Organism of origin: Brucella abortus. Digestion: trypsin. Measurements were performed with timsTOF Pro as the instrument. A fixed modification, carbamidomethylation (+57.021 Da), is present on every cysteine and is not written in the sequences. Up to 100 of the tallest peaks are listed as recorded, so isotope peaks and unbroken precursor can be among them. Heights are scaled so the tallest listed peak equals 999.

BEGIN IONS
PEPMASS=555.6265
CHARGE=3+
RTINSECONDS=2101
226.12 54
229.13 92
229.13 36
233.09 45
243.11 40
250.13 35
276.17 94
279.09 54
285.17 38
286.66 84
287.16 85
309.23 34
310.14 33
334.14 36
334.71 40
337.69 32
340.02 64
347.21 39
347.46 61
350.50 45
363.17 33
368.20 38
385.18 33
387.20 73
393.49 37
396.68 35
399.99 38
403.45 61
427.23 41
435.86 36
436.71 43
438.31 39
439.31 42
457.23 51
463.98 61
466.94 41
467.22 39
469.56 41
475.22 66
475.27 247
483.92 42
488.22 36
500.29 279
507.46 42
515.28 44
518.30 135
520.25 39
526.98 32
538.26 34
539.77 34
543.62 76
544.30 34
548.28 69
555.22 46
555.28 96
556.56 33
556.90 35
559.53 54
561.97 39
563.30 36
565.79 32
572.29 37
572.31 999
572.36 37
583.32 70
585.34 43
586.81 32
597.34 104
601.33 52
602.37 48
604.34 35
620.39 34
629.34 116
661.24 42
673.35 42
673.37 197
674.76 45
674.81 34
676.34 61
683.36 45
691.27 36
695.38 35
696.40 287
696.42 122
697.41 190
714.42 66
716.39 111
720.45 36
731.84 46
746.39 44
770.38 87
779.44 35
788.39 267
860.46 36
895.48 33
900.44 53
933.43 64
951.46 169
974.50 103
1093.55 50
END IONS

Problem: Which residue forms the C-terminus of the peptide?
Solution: R, arginine.

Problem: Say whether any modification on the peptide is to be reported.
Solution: No, none.

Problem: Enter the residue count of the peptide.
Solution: Length: 14 residues.

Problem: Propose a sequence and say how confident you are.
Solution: EFKLPVYDTPQATR
Certainty: firm, 99%

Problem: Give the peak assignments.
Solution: y2 = 276.17; y4 = 475.27; y5 = 572.31; y5^2 = 286.66; y6 = 673.37; y7 = 788.39; y8 = 951.46; b4 = 518.30; b6 = 714.42; b9 = 1093.55; y4-H2O^2 = 229.13; y7-H2O = 770.38; y8-H2O = 933.43; y8-H2O^2 = 467.22; y10-NH3^2 = 565.79; b3-H2O = 387.20; b4-H2O = 500.29; b5-H2O = 597.34; b6-H2O = 696.40; b7-NH3 = 860.46; b8-H2O = 974.50; b10-H2O^2 = 586.81; PQ internal = 226.12; KLPV internal = 438.31; b6-H2O M+1 = 697.41

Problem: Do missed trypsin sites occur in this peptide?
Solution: Missed cleavages: 1; C-terminal to K3.

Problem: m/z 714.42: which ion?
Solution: The peak at m/z 714.42 belongs to b6, i.e. the first 6 residues (EFKLPV), charge 1+.